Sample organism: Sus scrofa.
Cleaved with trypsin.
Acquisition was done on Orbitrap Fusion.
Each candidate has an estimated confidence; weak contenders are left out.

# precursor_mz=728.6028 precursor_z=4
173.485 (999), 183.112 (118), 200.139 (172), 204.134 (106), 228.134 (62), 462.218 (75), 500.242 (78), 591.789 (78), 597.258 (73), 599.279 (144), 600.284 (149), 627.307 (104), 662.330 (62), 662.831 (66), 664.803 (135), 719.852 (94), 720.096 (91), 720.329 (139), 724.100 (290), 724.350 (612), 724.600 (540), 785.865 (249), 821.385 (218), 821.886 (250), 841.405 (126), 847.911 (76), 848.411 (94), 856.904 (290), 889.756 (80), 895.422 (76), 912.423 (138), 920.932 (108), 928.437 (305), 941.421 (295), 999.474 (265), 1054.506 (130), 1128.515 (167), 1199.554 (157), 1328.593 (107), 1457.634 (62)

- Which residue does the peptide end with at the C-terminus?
  It is lysine (K).

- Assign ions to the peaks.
  204.134 [y2], 462.218 [y4], 599.279 [y5], 841.405 [y7], 928.437 [y8], 999.474 [y9], 500.242 [y9^2], 1128.515 [y10], 1199.554 [y11], 600.284 [y11^2], 1328.593 [y12], 664.803 [y12^2], 1457.634 [y13], 785.865 [y14^2], 821.385 [y15^2], 920.932 [y17^2], 895.422 [y24^3], 228.134 [b2], 912.423 [y17-NH3^2], 941.421 [b8-NH3], 1054.506 [b9-NH3], 591.789 [b10-NH3^2], 627.307 [b11-NH3^2], 662.330 [b12-H2O^2], 847.911 [b15-H2O^2], 848.411 [b15-NH3^2], 200.139 [a2], 724.100 [prec-H2O^4], 724.350 [prec-NH3^4], 662.831 [b12-H2O^2 M+1], 724.600 [prec-NH3^4 M+1], 821.886 [y15^2 M+1]

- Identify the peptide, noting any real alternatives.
  QVEQEKSEIQAALEEAEASLEHEEGK, probability 0.99

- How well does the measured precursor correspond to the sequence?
  theoretical_mz=728.6005; error=+3.1 ppm.

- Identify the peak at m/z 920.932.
  m/z 920.932 corresponds to y17^2, i.e. the last 17 residues (QAALEEAEASLEHEEGK), charge 2+.

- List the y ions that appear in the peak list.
  y2, y4, y5, y7, y8, y9, y10, y11, y12, y13, y14, y15, y17 and y24.

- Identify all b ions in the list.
  b2.